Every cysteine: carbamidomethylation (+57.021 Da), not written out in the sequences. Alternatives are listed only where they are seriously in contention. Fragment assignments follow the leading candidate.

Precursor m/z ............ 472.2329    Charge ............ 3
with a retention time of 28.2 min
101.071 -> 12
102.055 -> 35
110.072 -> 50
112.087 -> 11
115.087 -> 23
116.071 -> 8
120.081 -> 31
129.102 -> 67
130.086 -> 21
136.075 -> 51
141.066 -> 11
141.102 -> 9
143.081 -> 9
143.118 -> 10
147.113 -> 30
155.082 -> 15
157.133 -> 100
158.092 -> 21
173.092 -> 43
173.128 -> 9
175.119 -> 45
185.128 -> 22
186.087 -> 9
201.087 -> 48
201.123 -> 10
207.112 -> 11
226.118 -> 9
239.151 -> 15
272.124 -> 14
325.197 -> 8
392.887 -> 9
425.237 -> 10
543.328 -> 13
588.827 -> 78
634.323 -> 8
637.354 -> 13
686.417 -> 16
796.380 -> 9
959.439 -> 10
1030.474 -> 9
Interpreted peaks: immonium E = 102.055, y1-H2O = 129.102, y1-NH3 = 130.086, immonium Y = 136.075, y1 = 147.113, a2 = 157.133, b2 = 185.128, internal-AEA = 272.124, y6 = 796.380, y7 = 959.439, y8 = 1030.474
What it could be: {"AIAEAYENKYDK": 0.90}
Chemical formula: C63H95N15O22
Mass error: -0.5 ppm

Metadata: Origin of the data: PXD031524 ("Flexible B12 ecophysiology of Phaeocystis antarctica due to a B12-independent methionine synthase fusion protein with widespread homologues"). The specimen is from Phaeocystis antarctica. Digestion enzyme: trypsin. Acquisition was done on Q Exactive.